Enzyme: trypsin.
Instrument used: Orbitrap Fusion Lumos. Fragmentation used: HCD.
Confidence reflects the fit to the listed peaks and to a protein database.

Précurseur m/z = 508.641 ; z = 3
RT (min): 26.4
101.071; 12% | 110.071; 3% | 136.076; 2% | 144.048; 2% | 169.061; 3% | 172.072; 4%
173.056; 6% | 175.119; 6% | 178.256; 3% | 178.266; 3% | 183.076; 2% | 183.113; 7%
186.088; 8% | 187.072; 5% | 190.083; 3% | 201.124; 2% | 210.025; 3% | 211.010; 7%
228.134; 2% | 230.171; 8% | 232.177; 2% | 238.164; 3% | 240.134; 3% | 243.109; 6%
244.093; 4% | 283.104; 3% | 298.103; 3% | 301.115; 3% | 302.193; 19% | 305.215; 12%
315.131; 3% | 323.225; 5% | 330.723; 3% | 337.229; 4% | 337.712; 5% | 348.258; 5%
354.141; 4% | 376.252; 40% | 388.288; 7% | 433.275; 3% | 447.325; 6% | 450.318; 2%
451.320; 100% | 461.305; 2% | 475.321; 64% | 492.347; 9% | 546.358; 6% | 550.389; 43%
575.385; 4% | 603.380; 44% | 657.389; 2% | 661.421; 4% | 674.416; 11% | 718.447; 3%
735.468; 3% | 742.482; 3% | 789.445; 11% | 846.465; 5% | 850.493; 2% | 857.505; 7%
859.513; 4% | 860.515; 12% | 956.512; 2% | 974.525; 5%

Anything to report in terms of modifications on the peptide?
Yes. Mods: a TMTpro tag on the N-terminus and a TMTpro tag on K9.

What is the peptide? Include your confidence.
[TMTpro]-AVQADGQVK[TMTpro]
Match confidence: 99%

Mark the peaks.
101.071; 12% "imm(Q)" | 110.071; 3% "unknown" | 136.076; 2% "unknown" | 144.048; 2% "unknown" | 169.061; 3% "unknown" | 172.072; 4% "unknown"
173.056; 6% "internal DG" | 175.119; 6% "unknown" | 178.256; 3% "unknown" | 178.266; 3% "unknown" | 183.076; 2% "unknown" | 183.113; 7% "unknown"
186.088; 8% "internal GQ" | 187.072; 5% "internal AD" | 190.083; 3% "unknown" | 201.124; 2% "unknown" | 210.025; 3% "unknown" | 211.010; 7% "unknown"
228.134; 2% "internal VQ" | 230.171; 8% "unknown" | 232.177; 2% "unknown" | 238.164; 3% "unknown" | 240.134; 3% "unknown" | 243.109; 6% "unknown"
244.093; 4% "internal ADG" | 283.104; 3% "unknown" | 298.103; 3% "unknown" | 301.115; 3% "internal DGQ" | 302.193; 19% "unknown" | 305.215; 12% "tag ion"
315.131; 3% "internal QAD" | 323.225; 5% "unknown" | 330.723; 3% "unknown" | 337.229; 4% "unknown" | 337.712; 5% "unknown" | 348.258; 5% "a1+"
354.141; 4% "unknown" | 376.252; 40% "b1+" | 388.288; 7% "unknown" | 433.275; 3% "unknown" | 447.325; 6% "a2+" | 450.318; 2% "unknown"
451.320; 100% "y1+" | 461.305; 2% "unknown" | 475.321; 64% "b2+" | 492.347; 9% "unknown" | 546.358; 6% "unknown" | 550.389; 43% "y2+"
575.385; 4% "a3+" | 603.380; 44% "b3+" | 657.389; 2% "b4-NH3+" | 661.421; 4% "y3-NH3+" | 674.416; 11% "b4+" | 718.447; 3% "y4-NH3+"
735.468; 3% "y4+" | 742.482; 3% "unknown" | 789.445; 11% "b5+" | 846.465; 5% "b6+" | 850.493; 2% "y5+" | 857.505; 7% "unknown"
859.513; 4% "unknown" | 860.515; 12% "unknown" | 956.512; 2% "b7-H2O+" | 974.525; 5% "b7+"

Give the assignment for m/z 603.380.
Assignment for m/z 603.380: b3+, i.e. the first 3 residues (AVQ), charge 1+.

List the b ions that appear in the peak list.
b1, b2, b3, b4, b5, b6 and b7.